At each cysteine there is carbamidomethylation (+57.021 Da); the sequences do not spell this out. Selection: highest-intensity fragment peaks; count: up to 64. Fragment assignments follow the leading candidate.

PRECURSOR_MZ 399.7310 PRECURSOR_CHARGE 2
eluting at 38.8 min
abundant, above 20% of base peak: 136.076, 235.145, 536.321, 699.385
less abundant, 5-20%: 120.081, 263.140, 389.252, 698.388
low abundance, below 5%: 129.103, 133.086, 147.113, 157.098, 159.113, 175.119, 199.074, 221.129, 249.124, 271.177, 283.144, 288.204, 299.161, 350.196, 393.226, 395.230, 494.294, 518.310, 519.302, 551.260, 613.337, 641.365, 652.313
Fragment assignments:
m/z 175.119: y1
m/z 288.204: y2
m/z 389.252: y3
m/z 536.321: y4
m/z 699.385: y5
m/z 350.196: y5++
m/z 263.140: b2
m/z 271.177: y2-NH3
m/z 518.310: y4-H2O
m/z 235.145: a2
m/z 221.129: int(FT-CO)
m/z 249.124: int(FT)
m/z 120.081: F immonium
m/z 136.076: Y immonium
Leading candidate: VYFTLR
Confidence: 99%
Modifications: none; Explained intensity: 90%; Protein: Oxysterol-binding protein-related protein 3 (OSBPL3, Q9H4L5); Precursor neutral mass: 797.447 Da; Residues whose order the peaks leave open: none

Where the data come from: In terms of species, the sample is from Homo sapiens. Digest: trypsin. Ion dissociation was performed by HCD.